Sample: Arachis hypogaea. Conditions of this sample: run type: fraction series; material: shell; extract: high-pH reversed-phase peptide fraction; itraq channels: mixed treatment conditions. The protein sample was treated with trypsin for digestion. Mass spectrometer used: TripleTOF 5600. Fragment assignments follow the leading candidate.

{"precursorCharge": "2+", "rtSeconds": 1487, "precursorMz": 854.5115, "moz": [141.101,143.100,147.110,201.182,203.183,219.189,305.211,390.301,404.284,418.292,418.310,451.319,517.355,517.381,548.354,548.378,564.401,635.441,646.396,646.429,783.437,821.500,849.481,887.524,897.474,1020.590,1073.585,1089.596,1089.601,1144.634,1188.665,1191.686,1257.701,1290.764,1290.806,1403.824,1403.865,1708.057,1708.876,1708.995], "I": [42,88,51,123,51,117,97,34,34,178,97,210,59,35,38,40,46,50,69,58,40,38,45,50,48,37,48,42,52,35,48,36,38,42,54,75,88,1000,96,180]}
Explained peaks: y1 +K(+304.21) at 451.319, y2 +L at 564.401, y3 +A at 635.441, y5 +GE at 821.500, y8 +ELQ at 1191.686, y9 +V at 1290.764, b1 +(+304.21)-I at 418.292, b2 +V at 517.355, b3 +E at 646.396, b8 at 1144.634, a1 at 390.301, tag ion at 305.211
Peptide candidates:
  (+304.21)-IVELQGEALK(+304.21), 99%
Modifications: an iTRAQ 8-plex tag on the N-terminus and an iTRAQ 8-plex tag on K10
Theoretical neutral mass: 1707.0392 Da
Precursor mass error: -18.0 ppm
Share of listed intensity explained: 25%
Bond coverage: 7 of 9
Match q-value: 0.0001
Neutral mass: 1707.008 Da